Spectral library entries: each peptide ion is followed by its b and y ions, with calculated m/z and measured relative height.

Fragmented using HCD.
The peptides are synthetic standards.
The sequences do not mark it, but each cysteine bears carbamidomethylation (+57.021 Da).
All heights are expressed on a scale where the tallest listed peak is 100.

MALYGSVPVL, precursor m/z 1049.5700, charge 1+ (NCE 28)
203.085 / 13 <b2>
231.170 / 4 <y2>
316.169 / 45 <b3>
328.223 / 100 <y3>
427.292 / 23 <y4>
479.232 / 21 <b4>
536.254 / 22 <b5>
571.345 / 2 <y6>
623.286 / 33 <b6>
722.354 / 30 <b7>
734.408 / 4 <y7>
819.407 / 4 <b8>
847.492 / 1 <y8>
918.475 / 2 <b9>

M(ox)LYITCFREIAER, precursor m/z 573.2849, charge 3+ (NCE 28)
175.119 / 3 <y1>
261.127 / 13 <b2>
424.190 / 11 <b3>
460.751 / 2 <y7^2>
488.283 / 1 <y4>
540.766 / 5 <y8^2>
591.290 / 31 <y9^2>
647.832 / 45 <y10^2>
729.364 / 100 <y11^2>
785.906 / 12 <y12^2>

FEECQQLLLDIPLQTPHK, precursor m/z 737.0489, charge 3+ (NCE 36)
147.113 / 6 <y1>
277.118 / 16 <b2>
284.172 / 21 <y2>
381.224 / 69 <y3>
406.161 / 7 <b3>
410.737 / 23 <y7^2>
482.272 / 10 <y4>
566.192 / 6 <b4>
610.331 / 14 <y5>
694.250 / 10 <b5>
723.415 / 14 <y6>
820.468 / 100 <y7>
822.309 / 31 <b6>
933.552 / 9 <y8>
935.393 / 23 <b7>
1048.579 / 12 <y9>
1161.663 / 8 <y10>
1274.747 / 4 <y11>

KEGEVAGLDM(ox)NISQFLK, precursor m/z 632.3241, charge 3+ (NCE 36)
147.113 / 27 <y1>
258.145 / 8 <b2>
260.197 / 24 <y2>
315.166 / 5 <b3>
336.172 / 1 <b7^2>
407.265 / 29 <y3>
444.209 / 11 <b4>
450.227 / 1 <b9^2>
523.745 / 1 <b10^2>
535.324 / 11 <y4>
543.277 / 22 <b5>
614.314 / 22 <b6>
622.356 / 100 <y5>
637.308 / 1 <b12^2>
671.336 / 40 <b7>
735.440 / 22 <y6>
784.420 / 19 <b8>
849.483 / 20 <y7>
899.447 / 35 <b9>
996.518 / 4 <y8>
1046.482 / 6 <b10>
1111.545 / 4 <y9>
1160.525 / 7 <b11>

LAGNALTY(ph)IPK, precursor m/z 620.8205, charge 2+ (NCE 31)
147.113 / 7 <y1>
185.128 / 49 <b2>
242.150 / 13 <b3>
244.166 / 62 <y2>
356.193 / 13 <b4>
357.250 / 11 <y3>
427.230 / 16 <b5>
500.249 / 1 <y8^2>
540.314 / 3 <b6>
564.278 / 3 <y10^2>
600.279 / 23 <y4>
701.327 / 100 <y5>
814.411 / 80 <y6>
884.391 / 6 <b8>
885.448 / 40 <y7>
997.475 / 3 <b9>
999.491 / 9 <y8>
1056.513 / 56 <y9>
1127.550 / 16 <y10>

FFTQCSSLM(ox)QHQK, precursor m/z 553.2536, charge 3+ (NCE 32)
147.113 / 26 <y1>
275.171 / 22 <y2>
295.144 / 48 <b2>
396.192 / 8 <b3>
412.230 / 29 <y3>
444.224 / 5 <y7^2>
487.740 / 13 <y8^2>
524.250 / 3 <b4>
540.289 / 20 <y4>
567.755 / 52 <y9^2>
631.784 / 19 <y10^2>
682.308 / 100 <y11^2>
687.324 / 43 <y5>
755.842 / 31 <y12^2>
800.408 / 15 <y6>
887.440 / 22 <y7>
974.472 / 37 <y8>
1118.464 / 3 <b9>
1134.503 / 44 <y9>